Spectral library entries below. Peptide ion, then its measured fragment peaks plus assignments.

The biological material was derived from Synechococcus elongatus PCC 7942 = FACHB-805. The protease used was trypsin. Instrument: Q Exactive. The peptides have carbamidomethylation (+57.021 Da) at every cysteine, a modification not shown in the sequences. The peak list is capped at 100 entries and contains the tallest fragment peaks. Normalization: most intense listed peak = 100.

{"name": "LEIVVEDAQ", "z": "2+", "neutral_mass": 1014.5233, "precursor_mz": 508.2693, "mz": [101.071, 102.055, 104.053, 110.072, 120.081, 123.117, 129.102, 130.050, 136.076, 140.143, 141.066, 143.118, 147.076, 158.092, 159.076, 171.149, 175.119, 183.149, 184.060, 185.128, 185.165, 187.071, 187.144, 197.128, 199.144, 201.087, 201.124, 210.025, 213.160, 215.139, 218.113, 220.152, 224.128, 225.123, 227.066, 229.118, 242.149, 243.134, 245.076, 252.098, 267.206, 270.108, 297.119, 298.103, 312.228, 315.130, 316.113, 324.192, 333.140, 342.202, 344.145, 352.040, 356.218, 415.181, 427.291, 429.198, 435.113, 441.271, 443.213, 444.173, 455.286, 491.176, 554.355, 613.386, 800.464], "intensity": [12.1, 18.5, 4.4, 3.8, 10.4, 13.3, 3.4, 79.1, 3.9, 3.3, 4.2, 7.9, 100.0, 1.6, 7.0, 10.9, 5.1, 3.8, 2.8, 2.6, 15.2, 6.8, 9.0, 3.8, 9.4, 11.0, 6.8, 8.5, 17.9, 39.6, 15.5, 3.0, 4.8, 2.7, 5.1, 11.2, 2.7, 88.7, 5.8, 4.9, 4.2, 2.9, 3.4, 4.4, 5.3, 5.1, 6.4, 3.3, 2.9, 12.7, 12.6, 6.9, 35.6, 6.8, 5.9, 4.6, 6.3, 6.4, 4.0, 2.8, 13.9, 3.6, 3.5, 2.9, 2.5], "ion": ["imm Q", "imm E", "", "", "", "", "", "y1-NH3", "", "", "", "", "y1", "", "internal-DA-CO", "internal-VV-CO", "", "", "", "", "internal-IV-CO", "internal-DA", "", "", "internal-VV", "y2-NH3", "internal-VE-CO", "", "internal-IV", "a2", "y2", "", "", "b2-H2O", "internal-ED-H2O", "internal-VE", "", "b2", "internal-ED", "", "", "", "", "", "internal-IVV", "y3-H2O", "y3-NH3", "internal-EIV-H2O", "y3", "internal-EIV", "internal-VED", "", "b3", "internal-VEDA", "a4", "", "", "internal-EIVV", "internal-VVED", "y4-H2O", "b4", "", "b5", "", ""]}
Reliability: 99%

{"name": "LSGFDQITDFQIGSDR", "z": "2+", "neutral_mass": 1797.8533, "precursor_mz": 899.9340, "mz": [101.071, 102.055, 111.959, 112.087, 120.081, 129.102, 133.061, 136.076, 155.118, 159.092, 173.128, 175.119, 177.102, 183.113, 183.149, 196.144, 197.128, 201.123, 205.097, 214.155, 217.081, 227.175, 229.119, 240.134, 242.150, 244.093, 258.144, 263.102, 273.119, 276.134, 290.145, 292.129, 312.155, 314.207, 320.124, 326.170, 337.150, 377.177, 377.218, 391.160, 407.155, 434.199, 447.842, 492.208, 502.228, 504.241, 517.203, 520.239, 535.214, 547.284, 603.273, 630.287, 631.268, 648.296, 675.341, 761.382, 799.443, 822.409, 870.476, 937.435, 1038.484, 1151.568, 1261.609, 1262.610, 1263.592, 1279.629, 1394.655, 1598.730], "intensity": [11.4, 5.4, 5.4, 5.7, 69.8, 3.2, 7.0, 6.1, 5.1, 8.2, 23.2, 47.7, 22.7, 12.8, 4.9, 3.3, 3.0, 28.1, 13.1, 4.9, 5.4, 3.2, 3.1, 29.9, 7.0, 27.6, 9.6, 12.2, 3.1, 4.7, 5.9, 13.3, 7.7, 7.7, 11.8, 8.6, 7.1, 5.8, 15.7, 13.8, 22.9, 40.4, 4.9, 5.4, 5.6, 4.0, 6.1, 8.2, 7.9, 25.7, 3.9, 7.5, 4.8, 8.1, 16.2, 4.7, 4.5, 50.7, 4.9, 25.9, 100.0, 42.9, 5.3, 12.4, 7.4, 14.0, 26.0, 5.0], "ion": ["imm Q", "", "", "imm R-NH3", "imm F", "", "", "", "", "", "a2", "y1", "internal-GF-CO", "b2-H2O", "", "", "", "b2", "internal-GF", "internal-QI-CO", "internal-TD", "", "", "b3-H2O", "internal-QI", "internal-DQ", "b3", "internal-FD", "y2-NH3", "internal-FQ", "y2", "internal-SGF", "", "", "internal-GFD", "", "", "y3", "", "internal-FDQ", "internal-SGFD", "y4", "", "internal-TDFQ", "b5-H2O", "internal-FDQI", "", "b5", "", "y5", "", "b6-H2O", "b6-NH3", "b6", "y6", "b7", "", "y7", "", "y8", "y9", "y10", "y11-H2O", "y11-NH3", "", "y11", "y12", "y14"]}
Reliability: 99%

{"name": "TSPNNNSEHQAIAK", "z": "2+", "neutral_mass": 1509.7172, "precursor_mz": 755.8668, "mz": [110.072, 112.073, 115.087, 116.071, 129.102, 130.086, 143.081, 147.113, 157.097, 161.092, 167.082, 184.108, 189.087, 200.139, 201.123, 212.103, 218.150, 229.093, 266.124, 309.119, 326.145, 331.234, 395.167, 402.271, 440.188, 448.299, 461.193, 488.199, 496.712, 530.329, 553.235, 613.298, 618.784, 644.803, 653.313, 661.826, 667.387, 793.322, 796.426, 883.463, 921.378, 975.388, 992.416, 997.502, 1105.494, 1111.548, 1176.526, 1180.484, 1208.567, 1225.592, 1236.558, 1322.634], "intensity": [16.1, 4.7, 8.5, 15.9, 62.3, 34.7, 9.0, 51.1, 4.7, 33.3, 17.4, 15.3, 15.6, 14.5, 4.6, 51.5, 100.0, 11.1, 7.4, 4.6, 19.1, 24.9, 7.2, 27.2, 7.6, 6.4, 27.1, 21.3, 39.7, 10.5, 13.3, 11.9, 12.9, 7.5, 43.0, 70.8, 22.5, 13.6, 8.1, 21.3, 9.8, 9.7, 18.6, 13.3, 11.8, 23.4, 8.6, 8.1, 7.3, 13.0, 13.3, 9.7], "ion": ["imm H", "", "", "", "y1-H2O", "y1-NH3", "", "y1", "", "a2", "", "internal-PN-CO", "b2", "y2-H2O", "y2-NH3", "internal-PN", "y2", "internal-NN", "internal-HQ", "", "internal-PNN", "y3", "internal-EHQ", "y4", "internal-PNNN", "", "", "", "", "y5", "", "y11++", "", "", "y12-NH3++", "y12++", "y6", "", "y7", "y8", "", "", "", "y9", "", "y10", "", "", "y11-NH3", "y11", "", "y12"]}
Reliability: 99%